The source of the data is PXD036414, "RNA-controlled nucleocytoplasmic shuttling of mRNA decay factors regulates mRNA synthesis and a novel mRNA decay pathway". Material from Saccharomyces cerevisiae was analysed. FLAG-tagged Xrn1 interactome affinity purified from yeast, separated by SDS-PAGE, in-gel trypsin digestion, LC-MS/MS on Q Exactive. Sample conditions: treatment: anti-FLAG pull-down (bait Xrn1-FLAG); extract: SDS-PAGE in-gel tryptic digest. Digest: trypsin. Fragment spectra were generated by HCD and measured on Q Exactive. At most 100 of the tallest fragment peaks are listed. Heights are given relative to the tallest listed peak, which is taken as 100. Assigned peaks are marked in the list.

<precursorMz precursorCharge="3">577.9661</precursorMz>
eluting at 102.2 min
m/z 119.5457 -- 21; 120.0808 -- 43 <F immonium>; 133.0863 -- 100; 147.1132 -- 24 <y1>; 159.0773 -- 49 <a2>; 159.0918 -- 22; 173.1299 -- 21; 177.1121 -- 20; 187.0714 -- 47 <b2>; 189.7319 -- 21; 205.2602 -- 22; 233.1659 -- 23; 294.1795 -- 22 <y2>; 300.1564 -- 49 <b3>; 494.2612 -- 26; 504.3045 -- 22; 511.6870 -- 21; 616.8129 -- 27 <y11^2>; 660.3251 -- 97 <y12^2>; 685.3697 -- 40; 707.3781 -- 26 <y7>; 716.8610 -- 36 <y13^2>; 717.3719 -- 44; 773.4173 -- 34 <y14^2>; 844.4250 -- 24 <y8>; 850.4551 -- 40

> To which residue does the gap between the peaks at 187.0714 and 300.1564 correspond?
The peaks are 113.0850 apart, matching leucine or isoleucine (L/I) with residue mass 113.0841.

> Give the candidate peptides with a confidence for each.
DALLSM[+15.9949]IQHGAADVFK
Reliability: almost certain
Also possible: none close

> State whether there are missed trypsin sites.
Missed cleavages: none.